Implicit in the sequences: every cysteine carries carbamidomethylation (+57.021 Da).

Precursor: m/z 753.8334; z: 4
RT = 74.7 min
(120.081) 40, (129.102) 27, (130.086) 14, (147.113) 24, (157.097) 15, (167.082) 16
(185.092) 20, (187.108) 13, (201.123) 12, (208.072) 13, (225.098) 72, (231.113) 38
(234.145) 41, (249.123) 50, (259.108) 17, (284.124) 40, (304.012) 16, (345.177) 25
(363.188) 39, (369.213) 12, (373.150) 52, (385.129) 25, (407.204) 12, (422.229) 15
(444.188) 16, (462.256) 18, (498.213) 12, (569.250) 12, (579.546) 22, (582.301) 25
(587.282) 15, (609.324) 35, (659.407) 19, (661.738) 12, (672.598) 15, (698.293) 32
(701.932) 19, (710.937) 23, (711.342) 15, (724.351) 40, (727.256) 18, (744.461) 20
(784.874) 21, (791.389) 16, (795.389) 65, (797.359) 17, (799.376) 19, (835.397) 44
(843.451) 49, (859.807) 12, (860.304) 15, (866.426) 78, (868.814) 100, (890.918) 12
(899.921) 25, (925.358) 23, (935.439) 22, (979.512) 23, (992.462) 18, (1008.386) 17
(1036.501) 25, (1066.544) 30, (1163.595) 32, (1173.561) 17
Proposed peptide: SHCIAEVENDEMPADLPSLAADFVESK and a potassium ion in place of a proton (+37.956 Da), position not fixed by the fragments
Confidence: good
Taxon: Homo sapiens
Fragment assignments: 120.081 -> imm(F), 129.102 -> y1-18, 130.086 -> y1-17, 147.113 -> y1, 157.097 -> internal PS-28, 167.082 -> internal PS-18, 185.092 -> internal PS, 201.123 -> internal SL, 225.098 -> b2, 234.145 -> y2, 284.124 -> internal PAD, 345.177 -> y3-18, 363.188 -> y3, 369.213 -> internal PSLA, 385.129 -> b3, 462.256 -> y4, 498.213 -> b4, 569.250 -> b5, 582.301 -> y11(2+), 609.324 -> y5, 661.738 -> b11(2+), 698.293 -> b6, 724.351 -> y6, 727.256 -> b12(2+), 795.389 -> y7, 797.359 -> b7, 859.807 -> b15-18(2+), 860.304 -> b15-17(2+), 866.426 -> y8, 868.814 -> b15(2+), 925.358 -> b16(2+), 979.512 -> y9, 1066.544 -> y10, 1163.595 -> y11

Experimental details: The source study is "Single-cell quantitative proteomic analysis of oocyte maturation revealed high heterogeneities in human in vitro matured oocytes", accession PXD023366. The material is from Homo sapiens. Experimental condition: material: oocyte (single cell); time: germinal vesicle stage; treatment: none (immature). The sample was digested using trypsin. Setup: Q Exactive HF, HCD.